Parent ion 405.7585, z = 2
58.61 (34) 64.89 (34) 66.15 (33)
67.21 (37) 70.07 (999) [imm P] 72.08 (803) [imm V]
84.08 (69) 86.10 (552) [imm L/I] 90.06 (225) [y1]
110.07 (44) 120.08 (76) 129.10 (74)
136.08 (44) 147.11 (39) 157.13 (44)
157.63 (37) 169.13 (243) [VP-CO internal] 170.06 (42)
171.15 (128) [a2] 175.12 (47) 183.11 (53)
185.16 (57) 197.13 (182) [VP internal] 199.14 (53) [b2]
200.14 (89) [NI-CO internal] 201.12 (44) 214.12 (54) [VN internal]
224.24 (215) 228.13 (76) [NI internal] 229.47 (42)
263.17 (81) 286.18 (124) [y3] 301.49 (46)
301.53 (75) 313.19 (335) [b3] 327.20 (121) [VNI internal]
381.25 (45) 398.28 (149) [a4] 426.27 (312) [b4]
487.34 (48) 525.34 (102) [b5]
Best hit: VVNIVPVA
Confidence: good
Other candidates: none in contention
Chemical formula: C38H67N9O10
Theoretical neutral mass: 809.5011 Da
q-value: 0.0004
Species: Streptomyces peucetius
Precursor neutral mass: 809.502 Da
Order taken from the database: P6-V7

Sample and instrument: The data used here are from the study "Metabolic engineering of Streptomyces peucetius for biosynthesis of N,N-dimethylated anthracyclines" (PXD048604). The origin of the sample is Streptomyces peucetius subsp. caesius. Proteins were subjected to digestion with trypsin. Fragment spectra were generated by HCD and measured on Q Exactive HF.